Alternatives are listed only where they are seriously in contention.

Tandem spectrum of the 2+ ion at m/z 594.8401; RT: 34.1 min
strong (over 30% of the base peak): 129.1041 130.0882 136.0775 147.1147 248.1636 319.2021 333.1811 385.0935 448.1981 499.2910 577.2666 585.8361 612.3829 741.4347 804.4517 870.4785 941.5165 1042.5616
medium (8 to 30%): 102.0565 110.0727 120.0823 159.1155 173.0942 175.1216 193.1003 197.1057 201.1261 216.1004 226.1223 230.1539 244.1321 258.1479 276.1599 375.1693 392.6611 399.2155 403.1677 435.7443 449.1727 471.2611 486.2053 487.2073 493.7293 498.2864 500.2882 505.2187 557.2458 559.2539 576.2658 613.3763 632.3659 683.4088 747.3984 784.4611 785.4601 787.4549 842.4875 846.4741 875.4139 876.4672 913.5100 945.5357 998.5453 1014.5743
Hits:
  GRVSVLEEATK - 99%
Modified residues: none
Error: +12.3 ppm
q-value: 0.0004
Order not fixed by the main ion series: G1-L6
Peak annotations:
| m/z | ion |
|---|---|
| 102.06 | Imm-E |
| 129.10 | y1-H2O |
| 130.09 | y1-NH3 |
| 147.11 | y1 |
| 197.11 | b2-NH3 |
| 230.15 | y2-H2O |
| 248.16 | y2 |
| 319.20 | y3 |
| 435.74 | b8^2 |
| 471.26 | b9^2 |
| 585.84 | parent-H2O^2 |
| 612.38 | b6 |
| 741.43 | b7 |
| 842.49 | a8 |
| 870.48 | b8 |
| 941.52 | b9 |
| 1014.57 | a10 |
| 1042.56 | b10 |

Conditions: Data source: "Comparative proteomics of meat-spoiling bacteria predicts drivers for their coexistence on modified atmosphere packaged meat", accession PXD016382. Recorded for this sample: material: bacterial cells; medium: meat simulation medium; time: exponential growth phase. The digestion used trypsin. Acquisition: HCD on Q Exactive HF-X.